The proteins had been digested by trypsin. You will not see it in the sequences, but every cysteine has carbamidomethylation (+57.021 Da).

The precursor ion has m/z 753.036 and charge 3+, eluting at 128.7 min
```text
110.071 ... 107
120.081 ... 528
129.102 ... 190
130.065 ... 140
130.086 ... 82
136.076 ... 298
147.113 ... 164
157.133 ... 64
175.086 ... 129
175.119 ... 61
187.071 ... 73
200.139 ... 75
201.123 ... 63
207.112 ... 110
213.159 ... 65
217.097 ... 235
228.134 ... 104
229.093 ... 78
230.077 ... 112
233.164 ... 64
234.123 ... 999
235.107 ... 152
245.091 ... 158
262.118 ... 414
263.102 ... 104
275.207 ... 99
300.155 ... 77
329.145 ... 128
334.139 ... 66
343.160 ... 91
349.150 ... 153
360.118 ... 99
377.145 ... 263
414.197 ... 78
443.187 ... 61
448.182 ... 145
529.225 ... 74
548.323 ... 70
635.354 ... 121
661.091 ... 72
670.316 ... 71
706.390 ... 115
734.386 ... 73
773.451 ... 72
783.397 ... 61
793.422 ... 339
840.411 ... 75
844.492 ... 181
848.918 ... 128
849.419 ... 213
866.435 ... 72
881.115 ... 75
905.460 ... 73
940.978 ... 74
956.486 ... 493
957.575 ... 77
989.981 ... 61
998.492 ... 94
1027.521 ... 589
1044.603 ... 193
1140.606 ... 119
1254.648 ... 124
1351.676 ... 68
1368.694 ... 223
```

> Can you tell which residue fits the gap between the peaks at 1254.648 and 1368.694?
Spacing 114.046 -> asparagine (N), residue mass 114.043.

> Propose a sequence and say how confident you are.
NFDALNDVNNLAYSASCIKK, 99%

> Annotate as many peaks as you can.
Imm-F (120.081), y1-18 (129.102), y1-17 (130.086), Imm-Y (136.076), y1 (147.113), DA internal (187.071), LN-28 internal (200.139), AY-28 internal (207.112), LN internal (228.134), NN internal (229.093), ND internal (230.077), a2 (234.123), AY internal (235.107), b2-17 (245.091), b2 (262.118), FD internal (263.102), y2 (275.207), DAL internal (300.155), NDV internal (329.145), FDA internal (334.139), LND internal (343.160), a3 (349.150), b3-17 (360.118), b3 (377.145), DALN internal (414.197), NDVN internal (443.187), b4 (448.182), y4 (548.323), y5 (635.354), y6 (706.390), y13^2 (734.386), y7 (793.422), y15-17^2 (840.411), y15^2 (848.918), y15^2 isotope (849.419), y16^2 (905.460), y17^2 (940.978), y8 (956.486), y18-17^2 (989.981), y18^2 (998.492), y9 (1027.521), y10 (1140.606), y11 (1254.648), y12-17 (1351.676), y12 (1368.694)